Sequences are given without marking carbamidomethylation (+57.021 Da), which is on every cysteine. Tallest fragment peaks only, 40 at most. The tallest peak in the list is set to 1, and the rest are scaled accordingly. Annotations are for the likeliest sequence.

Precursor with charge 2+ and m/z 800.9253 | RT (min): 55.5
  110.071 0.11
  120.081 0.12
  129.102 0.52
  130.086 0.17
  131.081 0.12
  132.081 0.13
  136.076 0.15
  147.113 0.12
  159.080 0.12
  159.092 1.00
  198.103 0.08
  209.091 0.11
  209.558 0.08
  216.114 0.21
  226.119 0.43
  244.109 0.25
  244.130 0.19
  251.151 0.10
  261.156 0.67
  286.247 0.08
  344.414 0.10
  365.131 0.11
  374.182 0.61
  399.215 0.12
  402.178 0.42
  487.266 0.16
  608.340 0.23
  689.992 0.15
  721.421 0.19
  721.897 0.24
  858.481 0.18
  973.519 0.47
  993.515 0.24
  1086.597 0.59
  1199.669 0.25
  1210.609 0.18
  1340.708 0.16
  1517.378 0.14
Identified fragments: 147.113 -> y1 +K, 261.156 -> y2 +N, 608.340 -> y5 +SFI, 721.421 -> y6 +L, 858.481 -> y7 +H, 973.519 -> y8 +D, 487.266 -> y8²⁺, 1086.597 -> y9 +L, 1199.669 -> y10 +L, 721.897 -> y12²⁺ +GW, 402.178 -> b4, 993.515 -> b9, 1340.708 -> b12 +SFI, 129.102 -> y1-H2O, 130.086 -> y1-NH3, 244.130 -> y2-NH3, 131.081 -> a2, 374.182 -> a4, 216.114 -> GW-CO internal, 244.109 -> GW internal, 251.151 -> HL internal, 110.071 -> immonium H, 120.081 -> immonium F, 159.092 -> immonium W
Ranked matches:
* SAGWLLDHLSFINK (secure)
Elemental formula: C75H113N19O20
Theoretical neutral mass: 1599.8409 Da
Precursor mass error: -3.0 ppm
Explained intensity: 79%
Backbone bonds with an ion: 9 of 13
From protein: N(6)-adenine-specific methyltransferase METTL4 (METTL4, Q8N3J2)
Organism: Homo sapiens

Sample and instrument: The sample was taken from Homo sapiens. The experiment used HCD for fragmentation.